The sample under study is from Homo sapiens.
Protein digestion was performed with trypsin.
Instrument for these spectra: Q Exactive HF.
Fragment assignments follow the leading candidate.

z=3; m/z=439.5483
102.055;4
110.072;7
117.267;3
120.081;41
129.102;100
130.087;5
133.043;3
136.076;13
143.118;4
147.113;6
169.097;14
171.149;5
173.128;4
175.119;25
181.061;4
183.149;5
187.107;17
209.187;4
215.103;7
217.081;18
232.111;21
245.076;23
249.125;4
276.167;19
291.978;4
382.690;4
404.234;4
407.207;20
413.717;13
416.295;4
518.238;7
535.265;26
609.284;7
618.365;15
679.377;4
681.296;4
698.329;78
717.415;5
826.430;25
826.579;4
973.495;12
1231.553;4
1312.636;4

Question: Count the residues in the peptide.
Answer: 10 residues long.

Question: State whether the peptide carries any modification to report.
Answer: The answer is no.

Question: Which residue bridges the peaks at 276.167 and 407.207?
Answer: Gap of 131.040 observed, consistent with residue mass 131.040 for methionine (M).

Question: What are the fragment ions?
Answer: 175.12: y1, 276.17: y2, 407.21: y3, 535.27: y4, 698.33: y5, 826.43: y6, 413.72: y6^2, 973.50: y7, 609.28: y9^2, 215.10: b2, 518.24: y4-NH3, 681.30: y5-NH3, 382.69: b6-H2O^2, 187.11: a2, 217.08: internal-DE-CO, 245.08: internal-DE, 102.06: immonium E, 120.08: immonium F, 136.08: immonium Y

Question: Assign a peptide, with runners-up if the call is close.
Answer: VDEFKYQMTR (confidence 99%)

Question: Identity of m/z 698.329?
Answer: Peak m/z 698.329 -> y5: the last 5 residues (YQMTR), charge 1+.

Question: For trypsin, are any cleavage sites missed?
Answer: 1 altogether: after K5.

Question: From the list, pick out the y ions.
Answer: y1, y2, y3, y4, y5, y6, y7 and y9.